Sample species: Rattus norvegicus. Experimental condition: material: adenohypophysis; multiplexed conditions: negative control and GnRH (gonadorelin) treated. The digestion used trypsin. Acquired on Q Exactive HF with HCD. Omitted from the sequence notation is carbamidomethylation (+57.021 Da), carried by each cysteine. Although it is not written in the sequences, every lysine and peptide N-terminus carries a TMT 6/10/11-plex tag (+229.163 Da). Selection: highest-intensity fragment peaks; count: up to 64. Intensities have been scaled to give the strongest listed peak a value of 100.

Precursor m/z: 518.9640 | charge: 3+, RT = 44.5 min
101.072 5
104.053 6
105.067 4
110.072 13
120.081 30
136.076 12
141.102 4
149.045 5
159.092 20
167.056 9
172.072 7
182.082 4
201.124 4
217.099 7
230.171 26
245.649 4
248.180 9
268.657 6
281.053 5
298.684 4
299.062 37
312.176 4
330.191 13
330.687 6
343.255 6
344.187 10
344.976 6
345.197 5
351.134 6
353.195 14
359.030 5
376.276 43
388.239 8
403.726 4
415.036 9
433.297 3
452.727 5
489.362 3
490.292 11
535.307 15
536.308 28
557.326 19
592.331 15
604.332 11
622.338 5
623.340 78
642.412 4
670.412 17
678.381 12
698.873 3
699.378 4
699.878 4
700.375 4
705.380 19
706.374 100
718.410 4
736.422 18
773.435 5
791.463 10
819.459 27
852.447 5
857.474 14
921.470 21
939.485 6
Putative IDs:
1) SAFGNILSCK (0.99)
Chemical formula: C63[13C]8H117N15[15N]2O19S; Mass error: +3.9 ppm; Matched intensity: 52%; Peptide ends: one end was not made by the enzyme; Stretches of unproven order: S1-A2
Explained peaks: {"376.276": "y(1)", "536.308": "y(2)", "268.657": "y(2)²⁺", "623.340": "y(3)", "312.176": "y(3)²⁺", "736.422": "y(4)", "388.239": "b(2)", "535.307": "b(3)", "592.331": "b(4)", "706.374": "b(5)", "819.459": "b(6)", "718.410": "y(4)-H2O", "678.381": "a(5)", "791.463": "a(6)", "172.072": "internal GN", "201.124": "internal LS", "120.081": "Imm-F", "230.171": "intact tag"}